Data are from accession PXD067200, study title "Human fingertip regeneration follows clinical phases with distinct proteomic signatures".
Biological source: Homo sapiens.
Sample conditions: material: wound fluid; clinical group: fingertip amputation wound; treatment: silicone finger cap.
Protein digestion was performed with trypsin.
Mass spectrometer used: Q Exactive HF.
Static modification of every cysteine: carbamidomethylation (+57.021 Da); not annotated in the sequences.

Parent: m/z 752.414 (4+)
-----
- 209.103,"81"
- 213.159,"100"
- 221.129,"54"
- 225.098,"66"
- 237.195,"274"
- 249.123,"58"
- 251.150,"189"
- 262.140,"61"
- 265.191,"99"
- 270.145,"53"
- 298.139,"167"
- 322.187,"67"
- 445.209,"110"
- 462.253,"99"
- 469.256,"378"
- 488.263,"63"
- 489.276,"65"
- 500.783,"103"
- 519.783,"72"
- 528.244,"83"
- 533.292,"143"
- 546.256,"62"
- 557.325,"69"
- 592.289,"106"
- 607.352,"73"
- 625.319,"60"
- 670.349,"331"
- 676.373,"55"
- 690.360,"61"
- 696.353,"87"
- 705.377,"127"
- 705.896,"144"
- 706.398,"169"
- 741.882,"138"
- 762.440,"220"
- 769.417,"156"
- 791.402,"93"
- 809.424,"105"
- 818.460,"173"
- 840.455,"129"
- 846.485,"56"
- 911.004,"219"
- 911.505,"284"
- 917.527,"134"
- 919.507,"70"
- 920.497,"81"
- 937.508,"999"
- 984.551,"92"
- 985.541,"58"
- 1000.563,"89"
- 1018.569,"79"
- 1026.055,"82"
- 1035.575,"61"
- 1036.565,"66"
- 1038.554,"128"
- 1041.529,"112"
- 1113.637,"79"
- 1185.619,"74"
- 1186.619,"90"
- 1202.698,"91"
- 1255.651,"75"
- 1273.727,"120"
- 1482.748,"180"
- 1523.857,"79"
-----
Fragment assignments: 209.103 [AH internal] | 213.159 [LV internal] | 221.129 [FT-CO internal] | 225.098 [SH internal] | 249.123 [FT internal] | 251.150 [HL internal] | 262.140 [y2] | 270.145 [TPA internal] | 298.139 [PAE internal] | 322.187 [AHL internal] | 445.209 [PAEF internal] | 462.253 [y4] | 469.256 [y9++] | 519.783 [y10++] | 533.292 [y5] | 546.256 [PAEFT internal] | 670.349 [y6] | 706.398 [b13++] | 741.882 [y14++] | 769.417 [y7] | 840.455 [y8] | 911.505 [b17++] | 919.507 [y9-H2O] | 937.508 [y9] | 1035.575 [b19++] | 1038.554 [y10] | 1185.619 [y11] | 1186.619 [y11 iso1] | 1482.748 [y14]
Candidate: LLSHCLLVT[Dehydrated]LAAHLPAEFTPAVHASLDK
Conf.: doubtful, 20%
Also possible: LLS[Dehydrated]HCLLVTLAAHLPAEFTPAVHASLDK - doubtful, 15%; something unlisted - leaning, 65%
Observed mass: 3005.627 Da